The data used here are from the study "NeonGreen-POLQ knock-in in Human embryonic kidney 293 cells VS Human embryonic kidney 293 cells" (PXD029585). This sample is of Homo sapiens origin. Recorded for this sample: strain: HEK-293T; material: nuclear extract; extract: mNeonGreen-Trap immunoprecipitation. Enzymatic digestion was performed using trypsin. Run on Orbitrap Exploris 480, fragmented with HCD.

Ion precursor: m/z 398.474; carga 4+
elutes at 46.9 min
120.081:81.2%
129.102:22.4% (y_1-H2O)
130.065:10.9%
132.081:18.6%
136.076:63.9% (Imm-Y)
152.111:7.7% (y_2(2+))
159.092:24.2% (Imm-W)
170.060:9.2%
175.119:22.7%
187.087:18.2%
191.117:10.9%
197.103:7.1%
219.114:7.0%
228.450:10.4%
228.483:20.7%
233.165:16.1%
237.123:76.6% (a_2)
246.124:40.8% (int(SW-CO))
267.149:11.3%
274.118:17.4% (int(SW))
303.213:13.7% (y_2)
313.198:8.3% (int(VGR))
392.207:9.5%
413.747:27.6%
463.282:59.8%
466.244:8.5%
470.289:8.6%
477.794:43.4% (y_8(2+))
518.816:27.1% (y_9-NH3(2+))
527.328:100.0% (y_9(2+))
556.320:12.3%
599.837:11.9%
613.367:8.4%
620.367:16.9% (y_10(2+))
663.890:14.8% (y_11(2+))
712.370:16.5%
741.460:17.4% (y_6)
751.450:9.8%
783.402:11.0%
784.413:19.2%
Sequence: TYSWVGRPLLDRK
How sure: very high, 98%
Modifications: none | Elemental formula: C73H115N21O19 | Calculated monoisotopic mass: 1589.8678 Da | Matched intensity: 52% | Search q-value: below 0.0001 | Species: Homo sapiens | Order not shown by the fragments: T1-Y2, G6-R7, P8-D11, R12-K13